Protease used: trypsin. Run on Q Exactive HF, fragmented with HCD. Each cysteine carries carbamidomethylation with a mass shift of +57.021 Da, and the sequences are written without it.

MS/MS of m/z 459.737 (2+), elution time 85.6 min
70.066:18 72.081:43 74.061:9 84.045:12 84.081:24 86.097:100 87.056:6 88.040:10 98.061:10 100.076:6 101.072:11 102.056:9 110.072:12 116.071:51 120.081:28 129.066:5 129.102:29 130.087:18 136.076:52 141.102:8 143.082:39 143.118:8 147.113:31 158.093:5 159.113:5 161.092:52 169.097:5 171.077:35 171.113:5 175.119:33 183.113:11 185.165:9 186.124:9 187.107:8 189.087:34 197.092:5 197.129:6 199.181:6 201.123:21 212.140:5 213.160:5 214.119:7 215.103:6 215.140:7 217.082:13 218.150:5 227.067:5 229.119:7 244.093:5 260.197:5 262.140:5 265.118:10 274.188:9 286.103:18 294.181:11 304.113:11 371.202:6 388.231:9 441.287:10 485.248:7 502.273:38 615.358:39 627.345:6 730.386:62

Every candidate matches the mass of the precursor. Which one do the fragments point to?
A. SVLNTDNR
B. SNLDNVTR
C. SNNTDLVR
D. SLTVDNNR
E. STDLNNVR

Result: E, STDLNNVR. Matched b and y fragment ions: 2 for A, 1 for B, 2 for C, 2 for D and 8 for E.

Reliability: 0.99
Annotation: y1 = 175.119 | y2 = 274.188 | y3 = 388.231 | y4 = 502.273 | y5 = 615.358 | y6 = 730.386 | b2 = 189.087 | b3 = 304.113 | y1-NH3 = 158.093 | y3-NH3 = 371.202 | y4-NH3 = 485.248 | b2-H2O = 171.077 | b3-H2O = 286.103 | a2 = 161.092 | int. NV-CO = 186.124 | int. DL-CO = 201.123 | int. NV = 214.119 | int. TD = 217.082 | int. DL = 229.119 | imm(V) = 72.081 | imm(T) = 74.061 | imm(L/I) = 86.097 | imm(N) = 87.056 | imm(D) = 88.040